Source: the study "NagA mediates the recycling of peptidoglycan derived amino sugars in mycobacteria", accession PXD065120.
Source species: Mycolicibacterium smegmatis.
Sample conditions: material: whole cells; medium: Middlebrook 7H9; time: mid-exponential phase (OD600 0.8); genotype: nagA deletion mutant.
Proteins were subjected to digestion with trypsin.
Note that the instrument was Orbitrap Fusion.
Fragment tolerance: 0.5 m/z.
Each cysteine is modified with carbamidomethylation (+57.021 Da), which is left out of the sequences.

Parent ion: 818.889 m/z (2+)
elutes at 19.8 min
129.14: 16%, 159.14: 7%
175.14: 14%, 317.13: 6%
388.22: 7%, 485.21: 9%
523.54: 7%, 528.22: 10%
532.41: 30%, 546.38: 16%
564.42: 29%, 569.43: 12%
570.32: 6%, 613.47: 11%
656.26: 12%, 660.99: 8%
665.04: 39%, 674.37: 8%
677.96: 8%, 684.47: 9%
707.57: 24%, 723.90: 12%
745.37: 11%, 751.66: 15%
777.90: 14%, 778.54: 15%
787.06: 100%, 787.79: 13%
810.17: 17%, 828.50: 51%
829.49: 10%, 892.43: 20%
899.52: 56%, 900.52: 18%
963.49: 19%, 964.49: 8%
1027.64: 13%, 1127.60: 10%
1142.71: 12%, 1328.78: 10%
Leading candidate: ASGTNDKAGSAQNLM[Oxidation]R
Certainty: 0.90
Modified residues: oxidation on M15; Monoisotopic mass: 1635.7635 Da; Matched intensity: 22%; Bond coverage: 5 of 15; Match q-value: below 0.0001; From protein: L-glutamate gamma-semialdehyde dehydrogenase (rocA, I7GET1); Observed mass: 1635.763 Da; Order not shown by the fragments: A1-S2, G3-T4, N5-K7, G9-M15
Peak annotations:
- y8+, 892.43
- y9+, 963.49
- precursor-H2O++, 810.17
- y10++ or b6+, 546.38
- y1+, 175.14
- b7-H2O+, 656.26
- b8+, 745.37
- b6-H2O+, 528.22
- y12++, 660.99
- y9+ isotope, 964.49
- b7+, 674.37
- b2+, 159.14
- b4+, 317.13